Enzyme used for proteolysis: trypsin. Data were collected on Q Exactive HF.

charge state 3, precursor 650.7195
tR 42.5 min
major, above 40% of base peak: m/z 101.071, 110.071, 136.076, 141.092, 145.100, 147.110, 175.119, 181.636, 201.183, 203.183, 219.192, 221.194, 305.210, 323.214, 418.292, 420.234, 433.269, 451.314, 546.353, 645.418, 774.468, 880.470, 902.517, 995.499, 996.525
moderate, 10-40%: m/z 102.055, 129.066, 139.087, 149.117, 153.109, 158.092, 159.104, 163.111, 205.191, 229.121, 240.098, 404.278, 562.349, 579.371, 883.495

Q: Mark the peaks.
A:
451.314	y1 +K(+304.21)
579.371	y2 +Q
433.269	b1 +(+304.21)-Q
546.353	b2 +L
645.418	b3 +V
774.468	b4 +E
902.517	b5 +Q
562.349	y2-17
101.071	imm(Q)
102.055	imm(E)
305.210	cleaved tag

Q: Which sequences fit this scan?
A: (+304.21)-QLVEQVEQIQK(+304.21) 98%

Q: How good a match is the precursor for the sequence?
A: Computed m/z 650.7208, giving -2.1 ppm error.

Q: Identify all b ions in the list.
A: b1, b2, b3, b4 and b5.

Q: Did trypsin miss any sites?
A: Missed sites: 0.

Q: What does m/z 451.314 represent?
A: mz=451.314; ion=y1; description=the last residue (K), charge 1+